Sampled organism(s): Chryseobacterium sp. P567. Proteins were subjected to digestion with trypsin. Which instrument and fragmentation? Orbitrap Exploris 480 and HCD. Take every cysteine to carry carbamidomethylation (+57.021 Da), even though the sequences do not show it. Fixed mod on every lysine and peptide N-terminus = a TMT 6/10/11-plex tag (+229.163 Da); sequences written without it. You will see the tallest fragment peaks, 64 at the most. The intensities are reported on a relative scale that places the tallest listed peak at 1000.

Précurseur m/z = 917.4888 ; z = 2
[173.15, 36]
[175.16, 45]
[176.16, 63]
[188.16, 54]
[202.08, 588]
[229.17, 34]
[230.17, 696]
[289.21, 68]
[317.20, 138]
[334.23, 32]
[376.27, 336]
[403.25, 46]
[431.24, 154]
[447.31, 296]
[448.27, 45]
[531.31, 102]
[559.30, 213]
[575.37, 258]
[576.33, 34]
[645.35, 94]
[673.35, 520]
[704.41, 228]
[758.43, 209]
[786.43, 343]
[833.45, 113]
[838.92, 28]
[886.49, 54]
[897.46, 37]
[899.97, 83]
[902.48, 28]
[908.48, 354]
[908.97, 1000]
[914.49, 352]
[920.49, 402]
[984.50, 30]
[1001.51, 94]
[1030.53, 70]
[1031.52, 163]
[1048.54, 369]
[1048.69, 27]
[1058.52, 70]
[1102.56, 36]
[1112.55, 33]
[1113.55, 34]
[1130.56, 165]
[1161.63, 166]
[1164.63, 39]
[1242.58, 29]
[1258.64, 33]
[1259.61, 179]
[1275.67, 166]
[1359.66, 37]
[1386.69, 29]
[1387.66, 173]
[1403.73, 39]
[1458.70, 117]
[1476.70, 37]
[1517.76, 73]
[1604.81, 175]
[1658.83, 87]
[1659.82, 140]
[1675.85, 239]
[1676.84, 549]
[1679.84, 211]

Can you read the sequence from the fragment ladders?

Precursor m/z 917.4888 at 2+ works out to 1832.963 Da neutral mass.

y fragments, read from the C-terminus, starting with one water and one proton (19.018):
y1 376.27: +357.25 = K(+229.16)
y2 447.31: +71.04 = A
y3 575.37: +128.06 = Q
y4 704.41: +129.04 = E
y5 833.45: +129.04 = E
y6 920.49: +87.04 = S
y7 1048.54: +128.05 = Q
y8 1161.63: +113.09 = L/I
y9 1275.67: +114.04 = N
y10 1403.73: +128.06 = Q
y11 1517.76: +114.03 = N
Mass difference, last y ion to MH+: 316.21 = S with the terminal +229.16

With a proton (1.007) as the starting point, the b ladder from the N-terminus reads:
b1 317.20: +316.19 = S with the terminal +229.16
b2 431.24: +114.04 = N
b3 559.30: +128.06 = Q
b4 673.35: +114.05 = N
b5 786.43: +113.08 = L/I
b6 914.49: +128.06 = Q
b7 1001.51: +87.02 = S
b8 1130.56: +129.05 = E
b9 1259.61: +129.05 = E
b10 1387.66: +128.05 = Q
b11 1458.70: +71.04 = A
Taking water and the last b ion from MH+ leaves 357.26 = K(+229.16)

With a calculated mass of 1832.963 Da, SNQNIQSEEQAK is the matched peptide. Caveat: nothing in these steps tells L from I.

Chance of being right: 99%
Annotated peaks: 376.27 = y(1), 447.31 = y(2), 575.37 = y(3), 704.41 = y(4), 833.45 = y(5), 920.49 = y(6), 1048.54 = y(7), 1161.63 = y(8), 1275.67 = y(9), 1403.73 = y(10), 1517.76 = y(11), 317.20 = b(1), 431.24 = b(2), 559.30 = b(3), 673.35 = b(4), 786.43 = b(5), 914.49 = b(6), 1001.51 = b(7), 1130.56 = b(8), 1259.61 = b(9), 1387.66 = b(10), 1458.70 = b(11), 902.48 = y(6)-H2O, 1030.53 = y(7)-H2O, 1031.52 = y(7)-NH3, 1258.64 = y(9)-NH3, 1386.69 = y(10)-NH3, 897.46 = b(6)-NH3, 984.50 = b(7)-NH3, 1112.55 = b(8)-H2O, 1242.58 = b(9)-NH3, 289.21 = a(1), 403.25 = a(2), 531.31 = a(3), 645.35 = a(4), 758.43 = a(5), 886.49 = a(6), 1102.56 = a(8), 1359.66 = a(10), 908.48 = precursor-H2O^2, 908.97 = precursor-NH3^2, 230.17 = whole tag, 1113.55 = b(8)-H2O iso1